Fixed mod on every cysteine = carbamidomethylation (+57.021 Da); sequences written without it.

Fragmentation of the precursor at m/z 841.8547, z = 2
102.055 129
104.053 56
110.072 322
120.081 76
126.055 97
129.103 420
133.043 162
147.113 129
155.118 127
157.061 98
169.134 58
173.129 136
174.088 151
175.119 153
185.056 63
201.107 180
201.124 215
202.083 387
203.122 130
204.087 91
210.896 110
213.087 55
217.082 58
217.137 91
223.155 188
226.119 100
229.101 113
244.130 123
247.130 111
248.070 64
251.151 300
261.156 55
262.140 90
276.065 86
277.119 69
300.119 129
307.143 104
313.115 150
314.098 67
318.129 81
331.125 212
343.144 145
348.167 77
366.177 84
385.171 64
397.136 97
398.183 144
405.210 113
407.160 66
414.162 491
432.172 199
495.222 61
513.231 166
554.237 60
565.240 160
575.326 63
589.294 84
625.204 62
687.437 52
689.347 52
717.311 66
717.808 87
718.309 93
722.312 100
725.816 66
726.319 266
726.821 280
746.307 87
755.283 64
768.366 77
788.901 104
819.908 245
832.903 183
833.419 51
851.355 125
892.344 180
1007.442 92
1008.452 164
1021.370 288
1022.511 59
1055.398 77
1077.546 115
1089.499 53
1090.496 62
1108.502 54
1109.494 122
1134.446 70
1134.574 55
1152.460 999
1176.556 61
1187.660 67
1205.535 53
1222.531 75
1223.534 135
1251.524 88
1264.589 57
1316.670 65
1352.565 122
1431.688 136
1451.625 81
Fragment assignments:
  247.13 y2 +DL
  407.16 y3 +C
  755.28 y7
  892.34 y8 +H
  1055.40 y9 +Y
  1152.46 y10 +P
  1251.52 y11 +V
  1352.57 y12 +T
  202.08 b2 +NS
  331.13 b3 +E
  432.17 b4 +T
  1134.45 y10-H2O
  185.06 b2-NH3
  313.12 b3-H2O
  314.10 b3-NH3
  414.16 b4-H2O
  513.23 b5-H2O
  174.09 a2
  300.12 int SET-H2O
  318.13 int SET
  398.18 int PYH
  102.06 Imm-E
  110.07 Imm-H
  133.04 Imm-C(cam)
Match: NSETVPYHSSSSCDL (0.99)
Modified residues: only the fixed ones
Molecular formula: C68H103N19O29S
Matched intensity: 36%
Bond coverage: 9 of 14
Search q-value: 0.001

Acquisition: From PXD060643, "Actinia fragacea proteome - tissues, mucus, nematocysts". The sample is from Actinia fragacea. Sample conditions: extract: SDT buffer protein extract, trypsin digest. Protein digestion was performed with trypsin. Acquisition: HCD on Q Exactive HF.